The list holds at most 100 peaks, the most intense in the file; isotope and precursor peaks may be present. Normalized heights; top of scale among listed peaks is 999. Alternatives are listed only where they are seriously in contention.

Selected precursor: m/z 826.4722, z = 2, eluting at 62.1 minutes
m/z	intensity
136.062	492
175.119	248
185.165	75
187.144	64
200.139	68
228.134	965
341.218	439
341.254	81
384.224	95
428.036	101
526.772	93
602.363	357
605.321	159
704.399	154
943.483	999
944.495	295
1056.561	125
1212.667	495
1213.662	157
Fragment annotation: y1 +R 175.119, y5 602.363, y8 +PED 943.483, y9 +I 1056.561, y11 +GV 1212.667, b2 +IN 228.134, b3 +L 341.218, y13-NH3++ 704.399, a2 200.139, internal NLVG 384.224, y8 iso1 944.495, y11 iso1 1213.662
Best match: INLVGVIPEDQSVLR
Confidence: 99%
Mods: none | Error: -0.4 ppm | Matched intensity: 81% | Backbone bonds with an ion: 7 of 14 | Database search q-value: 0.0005 | Stretches of unproven order: I1-N2, G5-V6, P8-D10, Q11-L14

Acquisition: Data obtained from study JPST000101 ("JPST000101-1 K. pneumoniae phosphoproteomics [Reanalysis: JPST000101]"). Sample origin: Klebsiella pneumoniae. Experimental condition: extract: phosphopeptide enrichment. The digest was prepared with trypsin. The instrument in this experiment was TripleTOF 5600.